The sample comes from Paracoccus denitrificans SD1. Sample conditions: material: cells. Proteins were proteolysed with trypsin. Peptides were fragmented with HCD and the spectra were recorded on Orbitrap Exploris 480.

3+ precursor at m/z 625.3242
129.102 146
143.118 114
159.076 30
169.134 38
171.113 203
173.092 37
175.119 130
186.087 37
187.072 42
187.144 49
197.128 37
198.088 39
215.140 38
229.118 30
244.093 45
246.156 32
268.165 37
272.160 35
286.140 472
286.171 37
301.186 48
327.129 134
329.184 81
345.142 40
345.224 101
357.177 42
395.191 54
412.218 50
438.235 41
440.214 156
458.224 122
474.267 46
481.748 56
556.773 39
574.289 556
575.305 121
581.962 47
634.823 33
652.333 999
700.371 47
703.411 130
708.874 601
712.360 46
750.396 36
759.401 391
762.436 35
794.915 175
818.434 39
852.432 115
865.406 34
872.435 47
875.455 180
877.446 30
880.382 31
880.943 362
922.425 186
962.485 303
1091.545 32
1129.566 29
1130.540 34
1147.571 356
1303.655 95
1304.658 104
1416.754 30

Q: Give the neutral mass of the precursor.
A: 1872.951 Da = 3 × (m/z − 1.00728).

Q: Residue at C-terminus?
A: It is arginine (R).

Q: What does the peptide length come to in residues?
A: The peptide has 19 residues.

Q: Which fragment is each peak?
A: a2 = 143.118, internal-DA-CO = 159.076, b2 = 171.113, internal-AT = 173.092, y1 = 175.119, internal-GQ = 186.087, internal-DA = 187.072, internal-TL-CO = 187.144, internal-TL-H2O = 197.128, internal-TL = 215.140, internal-EV = 229.118, internal-GDA = 244.093, y2 = 246.156, internal-TLG = 272.160, b3 = 286.140, a4 = 329.184, internal-GDAT = 345.142, y3 = 345.224, b4 = 357.177, y8++ = 438.235, b5-H2O = 440.214, b5 = 458.224, y4 = 474.267, y9++ = 481.748, y11++ = 574.289, y13++ = 652.333, y6 = 703.411, y14++ = 708.874, y15-H2O++ = 750.396, y15++ = 759.401, y16++ = 794.915, y7 = 818.434, y17++ = 852.432, y18-NH3++ = 872.435, y8 = 875.455, y18++ = 880.943, y9 = 962.485, y11-H2O = 1129.566, y11-NH3 = 1130.540, y11 = 1147.571, y13 = 1303.655, y13 13C = 1304.658, y14 = 1416.754

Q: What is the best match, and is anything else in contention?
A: LGDATLGVGQSGN[Deamidated]KTEVAR - 99%

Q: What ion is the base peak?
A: m/z 652.333 is assigned as y13++, that is, the last 13 residues (GVGQSGNKTEVAR), charge 2+.

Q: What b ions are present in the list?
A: b2, b3, b4 and b5.

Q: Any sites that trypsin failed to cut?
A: Missed sites: 1, after K14.